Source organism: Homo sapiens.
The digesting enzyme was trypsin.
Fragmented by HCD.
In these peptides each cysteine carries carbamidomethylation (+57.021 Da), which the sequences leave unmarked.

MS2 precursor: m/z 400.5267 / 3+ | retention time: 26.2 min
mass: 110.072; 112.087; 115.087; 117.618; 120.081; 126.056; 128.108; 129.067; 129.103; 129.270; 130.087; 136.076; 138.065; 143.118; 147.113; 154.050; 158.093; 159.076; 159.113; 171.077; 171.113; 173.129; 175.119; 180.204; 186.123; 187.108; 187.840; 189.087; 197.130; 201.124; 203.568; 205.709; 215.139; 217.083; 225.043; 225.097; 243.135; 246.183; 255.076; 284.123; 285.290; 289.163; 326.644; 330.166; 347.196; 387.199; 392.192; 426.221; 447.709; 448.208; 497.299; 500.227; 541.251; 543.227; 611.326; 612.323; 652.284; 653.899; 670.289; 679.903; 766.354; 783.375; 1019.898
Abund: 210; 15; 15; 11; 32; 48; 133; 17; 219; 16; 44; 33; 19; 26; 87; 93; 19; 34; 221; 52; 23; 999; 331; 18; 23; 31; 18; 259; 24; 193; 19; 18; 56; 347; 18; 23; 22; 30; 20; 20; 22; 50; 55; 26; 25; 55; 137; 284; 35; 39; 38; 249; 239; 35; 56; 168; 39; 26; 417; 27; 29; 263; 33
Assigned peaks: imm(H) at 110.07; imm(R-NH3) at 112.09; y(1)-NH3 at 158.09; a(2) at 173.13; y(1) at 175.12; SE-CO internal at 189.09; b(2) at 201.12; EI-CO internal at 215.14; SE internal at 217.08; EI internal at 243.14; y(2) at 289.16; y(5)-H2O++ at 326.64; ISE internal at 330.17; y(6)++ at 392.19; y(3) at 426.22; y(7)-H2O++ at 447.71; y(7)-H2O++ M+1 at 448.21; y(8)++ at 500.23; y(4) at 541.25; y(5)-H2O at 652.28; y(5) at 670.29; y(6)-NH3 at 766.35; y(6) at 783.38
Call: SISEIEDHNR
Confidence in the match: 0.99
Formula: C48H78N16O20 | Precursor mass error: +0.4 ppm | Matched intensity: 70% | Protein match: Microtubule cross-linking factor 1 (MTCL1, Q9Y4B5) | Location: 651-660 | Species: Homo sapiens